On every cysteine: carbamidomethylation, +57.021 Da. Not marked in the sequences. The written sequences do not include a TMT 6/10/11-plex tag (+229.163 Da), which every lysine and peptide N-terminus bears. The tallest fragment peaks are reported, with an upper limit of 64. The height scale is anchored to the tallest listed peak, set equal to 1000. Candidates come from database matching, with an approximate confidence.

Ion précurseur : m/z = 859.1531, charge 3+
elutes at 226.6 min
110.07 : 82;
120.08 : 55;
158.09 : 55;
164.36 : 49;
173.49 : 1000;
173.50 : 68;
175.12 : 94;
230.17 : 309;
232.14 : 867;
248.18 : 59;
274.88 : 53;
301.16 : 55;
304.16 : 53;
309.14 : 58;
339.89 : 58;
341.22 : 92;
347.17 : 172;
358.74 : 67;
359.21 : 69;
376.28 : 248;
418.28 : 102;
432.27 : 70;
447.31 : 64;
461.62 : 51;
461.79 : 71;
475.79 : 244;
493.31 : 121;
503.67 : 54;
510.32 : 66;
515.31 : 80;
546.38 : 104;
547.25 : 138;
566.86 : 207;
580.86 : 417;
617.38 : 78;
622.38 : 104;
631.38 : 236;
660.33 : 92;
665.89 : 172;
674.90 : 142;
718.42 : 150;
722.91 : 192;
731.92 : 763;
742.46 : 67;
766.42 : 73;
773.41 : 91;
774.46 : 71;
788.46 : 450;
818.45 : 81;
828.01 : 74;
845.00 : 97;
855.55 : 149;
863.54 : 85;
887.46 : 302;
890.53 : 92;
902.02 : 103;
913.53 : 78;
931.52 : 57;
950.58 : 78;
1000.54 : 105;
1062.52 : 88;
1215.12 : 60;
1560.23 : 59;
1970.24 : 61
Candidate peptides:
* EKFSPLTSNLINLLAEN[Deamidated]GR (prob. 99%)
PTMs: deamidation on N17 | Elemental formula: C109[13C]8H193N27[15N]2O35 | Precursor error: -1.9 ppm | Intensity explained: 60% | Bond coverage: 16 of 18 | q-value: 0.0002 | Precursor neutral mass: 2574.437 Da
Annotated peaks:
120.08  immonium F
158.09  y(1)-NH3
175.12  y(1)
230.17  intact tag
232.14  y(2)
341.22  internal-NLI
347.17  y(3)
358.74  b(2)²⁺
359.21  b(1)
432.27  b(3)²⁺
475.79  b(4)²⁺
515.31  b(5)-H2O²⁺
547.25  y(5)
580.86  b(6)²⁺
622.38  b(7)-H2O²⁺
631.38  b(7)²⁺
660.33  y(6)
665.89  b(8)-H2O²⁺
674.90  b(8)²⁺
722.91  b(9)-H2O²⁺
731.92  b(9)²⁺
773.41  y(7)
788.46  b(10)²⁺
845.00  b(11)²⁺
863.54  b(3)
887.46  y(8)
902.02  b(12)²⁺
950.58  b(4)
1000.54  y(9)

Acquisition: Material from Sus scrofa domesticus was analysed. Cleaved with trypsin. Peptides were fragmented with HCD and the spectra were recorded on Orbitrap Fusion.